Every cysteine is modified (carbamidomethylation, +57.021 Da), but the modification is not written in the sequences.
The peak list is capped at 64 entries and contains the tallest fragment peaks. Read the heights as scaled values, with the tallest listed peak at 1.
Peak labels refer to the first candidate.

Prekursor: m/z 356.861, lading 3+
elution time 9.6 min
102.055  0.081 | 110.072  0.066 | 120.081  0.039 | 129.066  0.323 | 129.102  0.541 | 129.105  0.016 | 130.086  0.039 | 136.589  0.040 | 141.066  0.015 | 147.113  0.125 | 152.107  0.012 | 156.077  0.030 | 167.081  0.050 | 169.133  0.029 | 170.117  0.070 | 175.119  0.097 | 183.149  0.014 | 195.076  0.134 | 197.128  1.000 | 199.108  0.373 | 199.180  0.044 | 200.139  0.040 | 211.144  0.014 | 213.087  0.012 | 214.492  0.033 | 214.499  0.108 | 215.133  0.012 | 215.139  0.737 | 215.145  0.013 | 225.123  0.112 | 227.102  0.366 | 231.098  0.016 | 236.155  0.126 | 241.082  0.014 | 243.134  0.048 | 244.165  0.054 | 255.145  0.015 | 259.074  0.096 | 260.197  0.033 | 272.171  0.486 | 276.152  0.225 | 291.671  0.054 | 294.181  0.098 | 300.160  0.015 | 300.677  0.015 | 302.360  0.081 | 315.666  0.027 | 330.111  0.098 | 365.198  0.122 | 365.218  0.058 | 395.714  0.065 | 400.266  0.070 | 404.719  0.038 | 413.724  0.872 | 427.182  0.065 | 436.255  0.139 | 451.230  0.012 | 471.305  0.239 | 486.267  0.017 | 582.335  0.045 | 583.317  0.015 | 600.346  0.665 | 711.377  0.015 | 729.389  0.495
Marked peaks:
- a1, 102.06
- y2^2, 136.59
- y1, 175.12
- int IP-CO, 183.15
- int PE-CO, 199.11
- int AK, 200.14
- int IP, 211.14
- a2, 215.14
- b2-H2O, 225.12
- int PE, 227.10
- y4^2, 236.16
- b2, 243.13
- y2-NH3, 255.15
- y2, 272.17
- y7^3, 276.15
- y5-H2O^2, 291.67
- y5^2, 300.68
- y6^2, 365.20
- y3, 400.27
- y7-H2O^2, 404.72
- y7^2, 413.72
- int PEEA, 427.18
- y4, 471.31
- y5-H2O, 582.34
- y5-NH3, 583.32
- y5, 600.35
- y6-H2O, 711.38
- y6, 729.39
Proposed sequence: EIPEEAKPR [99%]
Elemental formula: C46H77N13O16
Calculated monoisotopic mass: 1067.5611 Da
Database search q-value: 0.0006
Order not shown by the fragments: E1-I2

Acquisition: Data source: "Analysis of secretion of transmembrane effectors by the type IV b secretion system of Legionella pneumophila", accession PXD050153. The sample is from Legionella pneumophila. The proteins were cleaved with trypsin. Run on Q Exactive, fragmented with HCD.